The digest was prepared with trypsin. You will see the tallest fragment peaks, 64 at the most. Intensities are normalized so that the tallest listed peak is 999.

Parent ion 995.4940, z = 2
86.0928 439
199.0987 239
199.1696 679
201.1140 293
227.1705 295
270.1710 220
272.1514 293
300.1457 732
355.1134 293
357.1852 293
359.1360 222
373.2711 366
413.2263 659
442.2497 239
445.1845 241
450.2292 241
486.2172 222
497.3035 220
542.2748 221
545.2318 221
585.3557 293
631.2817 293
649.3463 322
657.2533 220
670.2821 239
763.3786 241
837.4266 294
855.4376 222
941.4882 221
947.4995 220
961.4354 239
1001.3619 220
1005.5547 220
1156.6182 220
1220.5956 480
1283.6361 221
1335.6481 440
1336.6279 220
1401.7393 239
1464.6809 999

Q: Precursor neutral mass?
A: Multiplying (m/z − 1.00728) by 2 gives a neutral mass of 1988.973 Da.

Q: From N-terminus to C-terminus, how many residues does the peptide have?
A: Its length is 17 residues.

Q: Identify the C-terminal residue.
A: Lysine (K)

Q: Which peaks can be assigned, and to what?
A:
1464.6809 y12
300.1457 internal LAD
199.1696 a2
413.2263 b4
1220.5956 y10
1335.6481 y11
86.0928 imm. L/I
373.2711 y3
649.3463 y5
227.1705 b2
585.3557 y5-CH4SO
445.1845 internal IEDS
486.2172 internal NEIE
1005.5547 y8

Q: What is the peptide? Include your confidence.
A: ILADIEDSQNEIEM[+15.9949]LLK
Match confidence: confident

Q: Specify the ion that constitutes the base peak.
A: The ion y12 accounts for m/z 1464.6809: the last 12 residues (EDSQNEIEMLLK), charge 1+.

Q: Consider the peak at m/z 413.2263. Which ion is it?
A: The peak at m/z 413.2263 is the ion b4, which here means the first 4 residues (ILAD), charge 1+.

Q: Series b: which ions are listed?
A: b2 and b4.